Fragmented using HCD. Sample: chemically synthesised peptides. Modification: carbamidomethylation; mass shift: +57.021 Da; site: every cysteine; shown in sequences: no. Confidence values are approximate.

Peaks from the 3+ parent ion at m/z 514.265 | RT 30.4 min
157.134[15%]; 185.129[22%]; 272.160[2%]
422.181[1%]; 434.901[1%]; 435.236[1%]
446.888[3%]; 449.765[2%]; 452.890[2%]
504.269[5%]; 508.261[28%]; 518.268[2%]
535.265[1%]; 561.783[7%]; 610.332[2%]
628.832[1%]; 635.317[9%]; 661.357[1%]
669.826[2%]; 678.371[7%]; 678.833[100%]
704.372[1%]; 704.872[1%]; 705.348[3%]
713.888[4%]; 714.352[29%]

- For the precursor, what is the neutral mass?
  Mass (neutral) 1539.773 Da, computed as (m/z − 1.00728) × 3.

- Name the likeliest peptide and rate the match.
    LASFDSSGKLICSR: 99%

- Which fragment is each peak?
  678.83 = y12^2; 714.35 = y13^2; 508.26 = parent-H2O^3; 185.13 = b2; 157.13 = a2; 635.32 = y11^2; 561.78 = y10^2; 504.27 = y9^2; 705.35 = y13-H2O^2; 272.16 = b3; 669.83 = y12-H2O^2; 452.89 = y12^3; 422.18 = y3; 535.27 = y4